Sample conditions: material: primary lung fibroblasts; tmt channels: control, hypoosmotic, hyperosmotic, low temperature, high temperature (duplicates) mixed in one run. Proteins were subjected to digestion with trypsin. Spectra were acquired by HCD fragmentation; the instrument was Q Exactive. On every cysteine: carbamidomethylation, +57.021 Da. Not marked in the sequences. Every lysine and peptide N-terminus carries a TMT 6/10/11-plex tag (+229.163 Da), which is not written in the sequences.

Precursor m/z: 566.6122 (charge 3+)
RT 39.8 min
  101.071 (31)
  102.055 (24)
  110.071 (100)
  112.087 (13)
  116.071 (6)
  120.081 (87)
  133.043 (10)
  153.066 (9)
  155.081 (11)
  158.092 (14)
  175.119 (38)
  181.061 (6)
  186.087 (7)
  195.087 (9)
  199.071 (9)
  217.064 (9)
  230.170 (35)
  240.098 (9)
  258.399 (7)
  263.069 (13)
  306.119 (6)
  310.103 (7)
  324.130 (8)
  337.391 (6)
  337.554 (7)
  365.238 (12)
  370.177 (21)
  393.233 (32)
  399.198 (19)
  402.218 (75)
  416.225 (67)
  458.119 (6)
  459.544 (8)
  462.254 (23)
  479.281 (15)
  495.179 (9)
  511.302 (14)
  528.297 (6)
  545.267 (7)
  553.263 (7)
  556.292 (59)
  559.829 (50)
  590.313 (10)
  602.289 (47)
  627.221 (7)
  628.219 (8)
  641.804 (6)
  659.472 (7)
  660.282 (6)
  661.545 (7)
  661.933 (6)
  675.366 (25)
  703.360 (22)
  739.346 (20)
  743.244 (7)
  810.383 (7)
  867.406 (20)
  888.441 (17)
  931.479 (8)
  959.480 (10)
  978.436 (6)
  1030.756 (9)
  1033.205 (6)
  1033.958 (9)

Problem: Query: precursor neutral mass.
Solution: Evaluating 3 × (m/z − 1.00728) gives 1696.815 Da.

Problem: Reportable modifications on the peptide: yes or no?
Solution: No, nothing to report.

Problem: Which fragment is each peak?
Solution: 110.071 imm. H, 120.081 imm. F, 402.218 b2+, 416.225 y4+, 556.292 b4+, 602.289 y6+, 175.119 y1+, 230.170 intact tag, 101.071 imm. Q, 675.366 a5+, 102.055 imm. E, 703.360 b5+, 370.177 y7++, 739.346 y7+, 867.406 y9+, 399.198 y4-NH3+, 888.441 b7+, 158.092 y1-NH3+, 112.087 imm. R-NH3, 155.081 internal PG, 959.480 b8+, 195.087 internal HG, 324.130 internal HGE, 931.479 a8+, 810.383 y8+, 545.267 y5+, 186.087 internal QG, 978.436 y10-NH3+, 528.297 a4+, 641.804 b11++, 306.119 internal HGE-H2O

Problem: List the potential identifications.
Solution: GDPGFQGAHGEPGSR
Reliability: 0.99
Competing matches: none close

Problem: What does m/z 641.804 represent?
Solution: The signal at m/z 641.804 corresponds to b11++, namely the first 11 residues (GDPGFQGAHGE), charge 2+.

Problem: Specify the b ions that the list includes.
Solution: b2, b4, b5, b7, b8 and b11.